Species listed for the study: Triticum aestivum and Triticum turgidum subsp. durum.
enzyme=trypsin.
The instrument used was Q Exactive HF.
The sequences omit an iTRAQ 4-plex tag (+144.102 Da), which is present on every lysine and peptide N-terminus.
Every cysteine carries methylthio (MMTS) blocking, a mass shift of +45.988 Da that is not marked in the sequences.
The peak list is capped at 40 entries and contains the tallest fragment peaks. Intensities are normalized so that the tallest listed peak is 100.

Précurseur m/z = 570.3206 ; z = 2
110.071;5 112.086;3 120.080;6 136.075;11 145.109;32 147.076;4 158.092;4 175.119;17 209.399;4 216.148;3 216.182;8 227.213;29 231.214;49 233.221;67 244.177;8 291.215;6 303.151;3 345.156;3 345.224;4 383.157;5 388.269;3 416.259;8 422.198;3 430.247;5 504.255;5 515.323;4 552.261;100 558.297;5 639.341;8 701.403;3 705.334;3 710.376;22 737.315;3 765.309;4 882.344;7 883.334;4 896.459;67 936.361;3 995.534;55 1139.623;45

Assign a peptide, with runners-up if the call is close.
VWASLYTR
Estimated probability: 0.98

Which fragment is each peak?
112.086: R-NH3 immonium, 136.075: Y immonium, 145.109: cleaved tag, 158.092: y1-NH3, 175.119: y1, 216.182: a1, 244.177: b1, 345.156: WAS internal, 422.198: y3-NH3, 430.247: b2, 639.341: y5, 701.403: b5, 710.376: y6, 896.459: y7, 1139.623: precursor